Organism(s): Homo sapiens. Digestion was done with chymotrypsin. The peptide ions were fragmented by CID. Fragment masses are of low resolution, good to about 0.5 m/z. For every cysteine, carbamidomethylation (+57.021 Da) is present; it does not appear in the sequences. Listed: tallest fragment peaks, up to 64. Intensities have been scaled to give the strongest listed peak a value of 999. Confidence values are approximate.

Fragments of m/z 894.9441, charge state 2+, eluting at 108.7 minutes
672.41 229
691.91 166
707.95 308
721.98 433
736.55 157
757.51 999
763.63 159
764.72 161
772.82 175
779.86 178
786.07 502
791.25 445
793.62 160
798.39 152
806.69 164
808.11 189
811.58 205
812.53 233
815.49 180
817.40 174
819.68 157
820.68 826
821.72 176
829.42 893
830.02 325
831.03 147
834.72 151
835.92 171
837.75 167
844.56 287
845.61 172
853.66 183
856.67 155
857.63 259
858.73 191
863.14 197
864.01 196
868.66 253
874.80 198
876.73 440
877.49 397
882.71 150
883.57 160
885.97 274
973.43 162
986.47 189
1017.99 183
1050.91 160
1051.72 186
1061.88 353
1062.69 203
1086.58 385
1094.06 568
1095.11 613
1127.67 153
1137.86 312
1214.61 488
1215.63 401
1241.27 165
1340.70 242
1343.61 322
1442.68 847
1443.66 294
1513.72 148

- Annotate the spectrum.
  {"b12²⁺": 721.98, "b13²⁺": 757.51, "b14²⁺": 786.07, "y8-H2O": 798.39, "b7": 817.40, "y15²⁺ or b15²⁺": 829.42, "parent-H2O²⁺": 885.97, "b8": 973.43, "b9": 1086.58, "b10": 1214.61, "y11": 1215.63, "b11": 1343.61, "b12": 1442.68, "b12 isotope": 1443.66, "b13": 1513.72}

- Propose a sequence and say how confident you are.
  MEEAINERIQEVAGSL (near certain, 99%)

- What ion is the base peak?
  m/z 757.51 corresponds to b13²⁺, i.e. the first 13 residues (MEEAINERIQEVA), charge 2+.

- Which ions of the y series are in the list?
  y11.

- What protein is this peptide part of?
  Resistin (RETN, Q9HD89), residues 24 to 39.

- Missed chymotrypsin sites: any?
  It has none.